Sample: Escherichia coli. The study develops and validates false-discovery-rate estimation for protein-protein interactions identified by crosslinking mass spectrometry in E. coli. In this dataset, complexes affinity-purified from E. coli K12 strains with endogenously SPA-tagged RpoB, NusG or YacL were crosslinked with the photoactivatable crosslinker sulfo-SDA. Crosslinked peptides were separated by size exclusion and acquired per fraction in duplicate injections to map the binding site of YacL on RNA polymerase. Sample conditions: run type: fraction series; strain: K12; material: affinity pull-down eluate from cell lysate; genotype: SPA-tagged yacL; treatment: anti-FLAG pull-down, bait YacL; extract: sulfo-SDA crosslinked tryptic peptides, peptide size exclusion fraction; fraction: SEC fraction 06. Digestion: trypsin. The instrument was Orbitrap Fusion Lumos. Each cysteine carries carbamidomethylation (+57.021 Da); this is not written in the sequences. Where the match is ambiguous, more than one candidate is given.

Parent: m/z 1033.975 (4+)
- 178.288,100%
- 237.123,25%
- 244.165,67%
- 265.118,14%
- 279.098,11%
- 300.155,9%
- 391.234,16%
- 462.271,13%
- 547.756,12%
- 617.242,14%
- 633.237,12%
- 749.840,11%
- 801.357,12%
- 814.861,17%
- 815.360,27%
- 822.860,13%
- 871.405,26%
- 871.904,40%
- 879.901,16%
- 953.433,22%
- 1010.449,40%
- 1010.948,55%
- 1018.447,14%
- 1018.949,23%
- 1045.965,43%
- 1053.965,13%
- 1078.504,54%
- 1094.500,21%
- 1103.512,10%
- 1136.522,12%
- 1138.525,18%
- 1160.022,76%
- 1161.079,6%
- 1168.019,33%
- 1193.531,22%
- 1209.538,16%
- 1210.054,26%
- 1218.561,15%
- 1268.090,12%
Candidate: TYLNGDHVTHPDFMLYDALDVVLYM(+15.99)DPMCLDAFPK
Assignment confidence: moderate
Not ruled out: TYLNGDHVTHPDFMLYDALDVVLYMDPM(+15.99)CLDAFPK, very low
The site of the modification is ambiguous.
Protein: Glutathione S-transferase class-mu 26 kDa isozyme (P08515) | Organism: Schistosoma japonicum | Observed mass: 4131.871 Da
Fragment ions for the leading candidate: 237.123 (a2); 244.165 (y2); 265.118 (b2); 279.098 (internal YD); 300.155 (internal DAL); 391.234 (y3); 462.271 (y4); 617.242 (internal PMCLD); 801.357 (b7); 814.861 (b14++); 815.360 (b14++ isotope); 871.405 (b15++); 871.904 (b15++ isotope); 1010.449 (b17++); 1010.948 (b17++ isotope); 1045.965 (b18++); 1078.504 (y9); 1138.525 (b10); 1160.022 (b20++); 1193.531 (y10); 1218.561 (b11-NH3)